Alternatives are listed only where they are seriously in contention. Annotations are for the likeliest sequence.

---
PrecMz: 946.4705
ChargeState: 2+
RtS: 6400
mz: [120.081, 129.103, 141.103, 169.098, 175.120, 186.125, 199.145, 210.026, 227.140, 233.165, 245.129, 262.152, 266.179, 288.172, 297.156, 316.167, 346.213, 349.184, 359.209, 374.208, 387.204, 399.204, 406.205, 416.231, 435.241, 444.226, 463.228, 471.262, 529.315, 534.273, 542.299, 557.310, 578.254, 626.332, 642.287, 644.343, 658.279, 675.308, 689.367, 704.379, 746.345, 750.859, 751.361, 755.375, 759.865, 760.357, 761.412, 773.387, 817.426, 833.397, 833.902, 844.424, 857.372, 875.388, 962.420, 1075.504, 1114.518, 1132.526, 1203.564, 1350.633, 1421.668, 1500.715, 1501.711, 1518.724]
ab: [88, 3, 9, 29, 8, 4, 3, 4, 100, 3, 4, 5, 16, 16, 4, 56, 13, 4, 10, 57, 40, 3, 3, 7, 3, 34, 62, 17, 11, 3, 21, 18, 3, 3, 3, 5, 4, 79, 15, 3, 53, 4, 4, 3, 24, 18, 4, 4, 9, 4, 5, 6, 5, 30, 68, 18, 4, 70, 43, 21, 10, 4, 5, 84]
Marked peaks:
- 120.08: imm. F
- 141.10: PA-CO internal
- 169.10: PA internal
- 175.12: y1
- 199.15: a2
- 227.14: b2
- 245.13: FP internal
- 262.15: y2
- 316.17: FPA internal
- 346.21: a3
- 349.18: y3
- 374.21: b3
- 387.20: PAFA internal
- 406.21: y4
- 444.23: PAFAG internal
- 463.23: y5
- 471.26: b4
- 542.30: b5
- 557.31: PAFAGL internal
- 578.25: y6
- 658.28: y7-NH3
- 675.31: y7
- 689.37: b6
- 746.35: y8
- 750.86: y16-H2O++
- 751.36: y16-H2O++ M+1
- 759.87: y16++
- 817.43: b8
- 833.40: y17++
- 833.90: y17++ M+1
- 857.37: y9-H2O
- 875.39: y9
- 962.42: y10
- 1075.50: y11
- 1114.52: y12-H2O
- 1132.53: y12
- 1203.56: y13
- 1350.63: y14
- 1421.67: y15
- 1500.72: y16-H2O
- 1501.71: y16-H2O M+1
- 1518.72: y16
Potential peptides:
  [+42.0106]-ALFPAFAGLSEAPDGGSSR: firm
Theoretical neutral mass: 1890.9112 Da
Precursor mass error: +8.1 ppm
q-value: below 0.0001
Protein's organism: Homo sapiens

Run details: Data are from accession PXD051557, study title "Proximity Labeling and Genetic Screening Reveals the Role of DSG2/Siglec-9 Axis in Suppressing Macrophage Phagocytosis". The specimen is from Homo sapiens. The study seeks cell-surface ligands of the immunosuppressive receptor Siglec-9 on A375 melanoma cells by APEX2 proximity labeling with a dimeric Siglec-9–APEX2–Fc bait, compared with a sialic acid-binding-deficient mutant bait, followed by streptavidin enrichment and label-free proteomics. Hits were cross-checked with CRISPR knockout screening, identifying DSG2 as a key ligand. Conditions of this sample: strain: A375 melanoma cell line; material: cells; extract: streptavidin enrichment of biotinylated proteins. The proteins were cleaved with trypsin. Peptides were fragmented with HCD and the spectra were recorded on Q Exactive.